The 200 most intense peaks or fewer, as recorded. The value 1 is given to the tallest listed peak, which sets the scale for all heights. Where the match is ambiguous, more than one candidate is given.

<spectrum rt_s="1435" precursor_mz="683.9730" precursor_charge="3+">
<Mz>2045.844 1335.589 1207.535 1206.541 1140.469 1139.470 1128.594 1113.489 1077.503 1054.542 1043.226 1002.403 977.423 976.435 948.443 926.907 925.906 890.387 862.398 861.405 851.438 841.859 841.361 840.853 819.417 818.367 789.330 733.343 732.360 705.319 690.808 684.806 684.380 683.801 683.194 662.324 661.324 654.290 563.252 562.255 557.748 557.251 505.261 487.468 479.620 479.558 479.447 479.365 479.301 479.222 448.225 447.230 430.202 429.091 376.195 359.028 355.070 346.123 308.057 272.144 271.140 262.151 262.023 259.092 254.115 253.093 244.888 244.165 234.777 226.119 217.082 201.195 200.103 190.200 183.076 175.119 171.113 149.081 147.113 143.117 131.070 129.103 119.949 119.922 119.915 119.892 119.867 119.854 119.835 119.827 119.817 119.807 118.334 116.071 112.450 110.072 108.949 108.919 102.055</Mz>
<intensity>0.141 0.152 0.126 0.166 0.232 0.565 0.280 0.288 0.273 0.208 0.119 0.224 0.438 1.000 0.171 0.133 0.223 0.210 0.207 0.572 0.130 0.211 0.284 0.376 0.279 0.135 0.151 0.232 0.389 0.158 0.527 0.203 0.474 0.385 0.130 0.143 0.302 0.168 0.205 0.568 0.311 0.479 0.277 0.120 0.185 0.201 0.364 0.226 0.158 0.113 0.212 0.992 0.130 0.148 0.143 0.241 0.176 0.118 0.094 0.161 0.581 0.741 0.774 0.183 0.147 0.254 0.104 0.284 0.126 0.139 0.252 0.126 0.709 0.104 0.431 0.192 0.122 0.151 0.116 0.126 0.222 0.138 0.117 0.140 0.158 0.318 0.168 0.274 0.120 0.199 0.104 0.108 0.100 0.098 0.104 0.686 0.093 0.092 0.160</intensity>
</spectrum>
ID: AQAVSEEEEEEEGKSSSPK - 99%
Modifications: none
Theoretical neutral mass: 2048.9022 Da
Share of listed intensity explained: 21%
Cleavages seen: 10 of 18
Source protein: ATP-dependent RNA helicase DDX24 (DDX24, Q9GZR7)
Stretches of unproven order: A1-Q2, S5-E7, E12-K14
Fragment assignments: 147.113 [y1], 244.165 [y2], 505.261 [y5], 819.417 [y8], 1077.503 [y10], 1206.541 [y11], 1335.589 [y12], 840.853 [y15++], 890.387 [y16++], 925.906 [y17++], 200.103 [b2], 271.140 [b3], 129.103 [y1-H2O], 183.076 [b2-NH3], 254.115 [b3-NH3], 102.055 [immonium E], 272.144 [b3 isotope], 841.361 [y15++ isotope], 841.859 [y15++ 2nd isotope], 1207.535 [y11 isotope]

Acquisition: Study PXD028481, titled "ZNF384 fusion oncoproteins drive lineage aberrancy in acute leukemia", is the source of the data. Derived from Homo sapiens. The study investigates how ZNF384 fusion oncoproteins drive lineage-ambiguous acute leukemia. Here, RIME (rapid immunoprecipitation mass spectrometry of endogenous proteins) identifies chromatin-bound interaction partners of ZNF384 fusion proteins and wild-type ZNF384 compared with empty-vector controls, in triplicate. Proteolysis: trypsin. Peptides were fragmented with HCD and the spectra were recorded on Q Exactive.